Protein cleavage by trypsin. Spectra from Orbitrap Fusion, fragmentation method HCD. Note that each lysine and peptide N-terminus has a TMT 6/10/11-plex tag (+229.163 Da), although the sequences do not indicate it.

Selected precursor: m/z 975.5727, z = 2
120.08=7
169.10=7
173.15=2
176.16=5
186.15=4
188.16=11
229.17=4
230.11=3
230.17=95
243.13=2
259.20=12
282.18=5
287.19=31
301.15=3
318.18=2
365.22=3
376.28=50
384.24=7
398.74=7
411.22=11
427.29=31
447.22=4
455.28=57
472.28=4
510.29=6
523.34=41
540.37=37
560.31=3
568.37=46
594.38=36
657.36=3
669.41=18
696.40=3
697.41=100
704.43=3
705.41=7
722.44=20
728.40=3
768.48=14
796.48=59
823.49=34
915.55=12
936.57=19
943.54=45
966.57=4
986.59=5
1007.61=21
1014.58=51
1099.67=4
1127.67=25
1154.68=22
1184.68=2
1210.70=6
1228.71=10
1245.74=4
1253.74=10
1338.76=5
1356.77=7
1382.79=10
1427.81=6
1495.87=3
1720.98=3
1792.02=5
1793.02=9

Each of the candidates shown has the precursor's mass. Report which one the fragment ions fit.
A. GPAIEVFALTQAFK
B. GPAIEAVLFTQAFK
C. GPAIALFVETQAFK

It's A: GPAIEVFALTQAFK.

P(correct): 99%
Fragment matches:
mz,ion
120.08,immonium F
169.10,int(PA)
230.11,int(TQ)
230.17,intact tag
243.13,int(IE)
259.20,a1
282.18,int(PAI)
287.19,b1
301.15,int(TQA)
318.18,int(VFA)
376.28,y1
384.24,b2
411.22,int(PAIE)
427.29,a3
447.22,int(EVFA)
455.28,b3
510.29,int(PAIEV)
523.34,y2
540.37,a4
568.37,b4
594.38,y3
657.36,int(PAIEVF)
669.41,a5
697.41,b5
704.43,y4-H2O
705.41,y4-NH3
722.44,y4
768.48,a6
796.48,b6
823.49,y5
915.55,a7
936.57,y6
943.54,b7
966.57,p-H2O^2
986.59,a8
1007.61,y7
1014.58,b8
1099.67,a9
1127.67,b9
1154.68,y8
1210.70,b10-H2O
1228.71,b10
1253.74,y9
1338.76,b11-H2O
1356.77,b11
1382.79,y10
1427.81,b12
1495.87,y11